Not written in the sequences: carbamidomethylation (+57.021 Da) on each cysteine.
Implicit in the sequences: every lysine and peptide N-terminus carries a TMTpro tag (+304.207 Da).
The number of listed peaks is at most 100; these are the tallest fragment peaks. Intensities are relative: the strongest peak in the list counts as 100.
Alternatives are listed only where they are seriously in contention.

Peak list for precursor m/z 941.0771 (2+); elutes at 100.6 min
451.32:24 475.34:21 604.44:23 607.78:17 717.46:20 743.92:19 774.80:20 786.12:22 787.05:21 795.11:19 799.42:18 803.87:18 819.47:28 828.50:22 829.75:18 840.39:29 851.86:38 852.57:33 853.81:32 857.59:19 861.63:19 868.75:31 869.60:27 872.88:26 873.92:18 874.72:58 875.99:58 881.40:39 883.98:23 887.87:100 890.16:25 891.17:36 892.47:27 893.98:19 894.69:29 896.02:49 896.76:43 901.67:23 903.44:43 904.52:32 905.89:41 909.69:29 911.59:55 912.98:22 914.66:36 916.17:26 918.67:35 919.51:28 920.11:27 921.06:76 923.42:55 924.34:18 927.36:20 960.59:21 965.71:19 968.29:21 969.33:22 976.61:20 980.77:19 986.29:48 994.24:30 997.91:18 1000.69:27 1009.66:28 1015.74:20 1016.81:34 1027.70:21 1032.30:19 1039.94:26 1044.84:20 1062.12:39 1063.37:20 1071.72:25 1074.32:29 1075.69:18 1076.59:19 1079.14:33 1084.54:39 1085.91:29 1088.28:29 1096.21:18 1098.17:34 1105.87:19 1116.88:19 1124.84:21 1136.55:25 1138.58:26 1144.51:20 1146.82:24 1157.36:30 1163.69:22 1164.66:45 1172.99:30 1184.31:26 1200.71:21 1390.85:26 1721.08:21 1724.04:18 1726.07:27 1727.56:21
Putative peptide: WLLGLLNSQTK (prob. 0.90)
Theoretical neutral mass: 1880.1381 Da; Cleavages seen: 5 of 10; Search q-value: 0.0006; Neutral mass: 1880.140 Da; Residues the ladder does not order: G4-L6, N7-T10
Fragment annotation: 451.32 = y1, 604.44 = b2, 717.46 = b3, 881.40 = y5, 1000.69 = b6, 1164.66 = y8, 1390.85 = y10

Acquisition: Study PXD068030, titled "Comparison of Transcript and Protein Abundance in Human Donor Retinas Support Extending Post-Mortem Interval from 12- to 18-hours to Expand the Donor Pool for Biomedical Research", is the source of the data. organism=Homo sapiens. The proteins were cleaved with trypsin. Instrument: Orbitrap Eclipse, CID. Fragment tolerance: 0.5 m/z.